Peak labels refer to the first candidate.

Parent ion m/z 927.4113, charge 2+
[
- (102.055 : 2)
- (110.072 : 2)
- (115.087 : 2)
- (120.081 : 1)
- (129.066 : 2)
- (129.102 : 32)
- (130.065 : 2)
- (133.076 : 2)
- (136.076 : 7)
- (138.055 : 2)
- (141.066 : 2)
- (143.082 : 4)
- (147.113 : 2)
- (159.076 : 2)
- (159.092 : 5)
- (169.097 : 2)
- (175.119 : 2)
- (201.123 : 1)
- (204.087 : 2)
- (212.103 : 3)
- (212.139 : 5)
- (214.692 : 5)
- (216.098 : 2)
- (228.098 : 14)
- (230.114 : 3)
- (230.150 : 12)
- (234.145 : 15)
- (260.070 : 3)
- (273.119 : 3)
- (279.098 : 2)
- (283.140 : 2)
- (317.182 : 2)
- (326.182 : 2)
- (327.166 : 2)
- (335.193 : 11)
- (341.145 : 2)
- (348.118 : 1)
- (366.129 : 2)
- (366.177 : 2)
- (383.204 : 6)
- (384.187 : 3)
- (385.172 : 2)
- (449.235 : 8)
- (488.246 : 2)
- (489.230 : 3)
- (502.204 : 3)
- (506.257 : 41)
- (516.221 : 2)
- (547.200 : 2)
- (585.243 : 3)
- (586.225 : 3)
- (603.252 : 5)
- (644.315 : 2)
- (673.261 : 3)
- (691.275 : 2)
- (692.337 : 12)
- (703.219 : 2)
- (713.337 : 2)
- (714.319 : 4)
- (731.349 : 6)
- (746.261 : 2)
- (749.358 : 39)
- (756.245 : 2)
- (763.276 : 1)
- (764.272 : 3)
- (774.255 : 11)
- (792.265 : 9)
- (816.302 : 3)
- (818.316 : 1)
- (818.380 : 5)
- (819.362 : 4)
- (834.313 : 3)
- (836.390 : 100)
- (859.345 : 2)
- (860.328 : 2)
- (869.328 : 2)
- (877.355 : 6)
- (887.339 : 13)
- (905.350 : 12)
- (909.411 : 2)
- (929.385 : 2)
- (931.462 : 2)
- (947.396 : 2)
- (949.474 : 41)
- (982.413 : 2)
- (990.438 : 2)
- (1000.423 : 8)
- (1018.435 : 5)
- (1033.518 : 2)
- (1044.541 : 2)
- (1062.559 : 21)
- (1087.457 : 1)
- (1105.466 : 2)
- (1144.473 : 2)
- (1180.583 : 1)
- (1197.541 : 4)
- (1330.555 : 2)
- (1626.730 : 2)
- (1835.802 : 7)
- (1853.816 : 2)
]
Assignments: no assignments
Leading candidate: no reliable match

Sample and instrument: This one is from Nicotiana benthamiana. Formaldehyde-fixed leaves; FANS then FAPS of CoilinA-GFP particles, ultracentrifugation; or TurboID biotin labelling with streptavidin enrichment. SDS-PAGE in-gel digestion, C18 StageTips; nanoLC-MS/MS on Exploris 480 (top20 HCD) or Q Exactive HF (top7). Protein cleavage by trypsin. Fragment m/z values are singly charged equivalents where a charge could be assigned, and as recorded otherwise.